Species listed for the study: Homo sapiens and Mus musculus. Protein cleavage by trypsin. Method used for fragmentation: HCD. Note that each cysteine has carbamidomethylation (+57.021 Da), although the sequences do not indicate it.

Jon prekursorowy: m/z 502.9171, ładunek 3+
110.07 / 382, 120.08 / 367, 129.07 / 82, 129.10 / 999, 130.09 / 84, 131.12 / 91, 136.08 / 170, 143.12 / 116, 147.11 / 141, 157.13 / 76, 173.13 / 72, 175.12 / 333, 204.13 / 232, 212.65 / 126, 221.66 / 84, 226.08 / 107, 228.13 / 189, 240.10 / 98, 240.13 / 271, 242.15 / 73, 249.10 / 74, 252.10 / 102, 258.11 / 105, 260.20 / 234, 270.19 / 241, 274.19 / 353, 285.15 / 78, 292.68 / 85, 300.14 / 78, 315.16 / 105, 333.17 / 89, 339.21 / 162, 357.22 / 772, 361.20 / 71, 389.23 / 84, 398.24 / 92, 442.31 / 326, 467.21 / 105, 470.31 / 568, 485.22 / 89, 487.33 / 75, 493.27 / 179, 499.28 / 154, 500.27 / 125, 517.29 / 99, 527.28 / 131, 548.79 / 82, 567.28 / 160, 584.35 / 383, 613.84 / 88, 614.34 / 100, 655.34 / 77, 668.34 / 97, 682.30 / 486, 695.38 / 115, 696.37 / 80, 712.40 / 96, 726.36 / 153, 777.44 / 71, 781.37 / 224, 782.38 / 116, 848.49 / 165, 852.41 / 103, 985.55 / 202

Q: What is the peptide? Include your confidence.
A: VQGLEQAVDSFEGK
Match probability: 0.99
Next best: none close

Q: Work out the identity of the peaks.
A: y1-H2O+ = 129.10; y6+ = 682.30; Imm-F = 120.08; y2+ = 204.13; y7+ = 781.37; b2+ = 228.13; y5+ = 567.28; a5+ = 499.28; y1+ = 147.11; b5+ = 527.28; y3-H2O+ = 315.16; y8+ = 852.41; b4+ = 398.24; y3+ = 333.17; y1-NH3+ = 130.09; b3+ = 285.15; b6+ = 655.34